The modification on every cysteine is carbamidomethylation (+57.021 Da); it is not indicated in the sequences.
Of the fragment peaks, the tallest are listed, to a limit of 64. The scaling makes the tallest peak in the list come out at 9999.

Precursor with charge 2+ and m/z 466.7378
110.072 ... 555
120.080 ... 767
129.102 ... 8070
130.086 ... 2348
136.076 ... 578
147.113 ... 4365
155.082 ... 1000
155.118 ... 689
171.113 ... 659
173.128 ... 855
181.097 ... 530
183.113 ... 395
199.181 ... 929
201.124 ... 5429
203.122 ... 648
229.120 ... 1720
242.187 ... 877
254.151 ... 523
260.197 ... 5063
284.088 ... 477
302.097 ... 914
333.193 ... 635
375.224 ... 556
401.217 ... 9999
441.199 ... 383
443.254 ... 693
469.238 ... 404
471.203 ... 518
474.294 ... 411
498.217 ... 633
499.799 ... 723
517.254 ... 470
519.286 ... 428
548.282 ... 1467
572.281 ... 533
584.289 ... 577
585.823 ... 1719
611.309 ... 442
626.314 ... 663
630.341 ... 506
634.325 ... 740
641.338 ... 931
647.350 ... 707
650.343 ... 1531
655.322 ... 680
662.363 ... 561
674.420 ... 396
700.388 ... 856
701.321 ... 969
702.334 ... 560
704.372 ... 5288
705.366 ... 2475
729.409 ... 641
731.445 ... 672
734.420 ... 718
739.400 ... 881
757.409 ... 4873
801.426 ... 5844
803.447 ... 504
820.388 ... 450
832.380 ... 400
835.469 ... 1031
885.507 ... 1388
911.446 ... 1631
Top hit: MPGVSQWK 99%
PTMs: none | Elemental formula: C42H65N11O11S | Monoisotopic mass: 931.4586 Da | Precursor mass error: +2.7 ppm | Share of listed intensity explained: 43% | Cleavages seen: 6 of 7 | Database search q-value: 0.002 | Protein match: RNA cytosine C(5)-methyltransferase NSUN2 (Nsun2, Q1HFZ0) | Protein positions: 358-365 | Taxon: Mus musculus | Cleavage: one end was not made by the enzyme
Peak annotations: 147.113 y1 | 333.193 y2 | 548.282 y4 | 647.350 y5 | 704.372 y6 | 801.426 y7 | 401.217 y7^2 | 129.102 y1-H2O | 130.086 y1-NH3 | 254.151 internal-PGV | 469.238 internal-PGVSQ | 655.322 internal-PGVSQW

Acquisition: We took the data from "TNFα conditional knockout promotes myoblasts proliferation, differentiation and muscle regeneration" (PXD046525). Organism: Mus musculus. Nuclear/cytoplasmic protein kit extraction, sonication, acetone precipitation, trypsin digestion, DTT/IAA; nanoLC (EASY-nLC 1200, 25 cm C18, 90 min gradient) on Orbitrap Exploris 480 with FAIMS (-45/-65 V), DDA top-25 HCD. Experimental condition: material: primary myoblasts; genotype: floxed control (Tnf flox); time: 2 days differentiation; extract: cytoplasmic protein fraction. Digestion of the proteins employed trypsin. Instrument = Orbitrap Exploris 480; fragmentation = HCD.